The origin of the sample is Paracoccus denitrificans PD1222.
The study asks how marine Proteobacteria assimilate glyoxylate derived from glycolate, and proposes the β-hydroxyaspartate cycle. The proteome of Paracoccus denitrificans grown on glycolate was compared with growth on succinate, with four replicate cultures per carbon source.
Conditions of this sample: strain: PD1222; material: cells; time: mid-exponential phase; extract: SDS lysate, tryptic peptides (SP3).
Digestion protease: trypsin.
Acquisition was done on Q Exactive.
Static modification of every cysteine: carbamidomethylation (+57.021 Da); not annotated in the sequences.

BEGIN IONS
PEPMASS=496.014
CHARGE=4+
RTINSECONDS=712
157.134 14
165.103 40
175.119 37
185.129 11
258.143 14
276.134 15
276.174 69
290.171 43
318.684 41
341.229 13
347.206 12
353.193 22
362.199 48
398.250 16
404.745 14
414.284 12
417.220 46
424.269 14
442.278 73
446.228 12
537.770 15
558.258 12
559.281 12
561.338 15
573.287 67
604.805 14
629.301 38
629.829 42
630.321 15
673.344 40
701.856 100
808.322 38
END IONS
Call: RALTHGSIASTTRPDNQR
Posterior probability: 99%
Modifications: none | Calculated mass: 1980.0249 Da | Matched intensity: 71% | Backbone bonds with an ion: 10 of 17 | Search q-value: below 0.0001 | Protein's organism: Paracoccus denitrificans | Neutral mass: 1980.027 Da | Stretches of unproven order: R1-L3, S10-R13, P14-D15, N16-Q17
Annotated peaks: y1+ = 175.119 | y3+ = 417.220 | y5+ = 629.301 | y9++ = 537.770 | y10++ = 573.287 | y11++ = 629.829 | y12++ = 673.344 | y13++ = 701.856 | b3+ = 341.229 | b4+ = 442.278 | b5++ = 290.171 | b6++ = 318.684 | b7++ = 362.199 | b4-H2O+ = 424.269 | b7-H2O++ = 353.193 | a4+ = 414.284 | internal AL-CO = 157.134 | internal AL = 185.129 | internal GSI = 258.143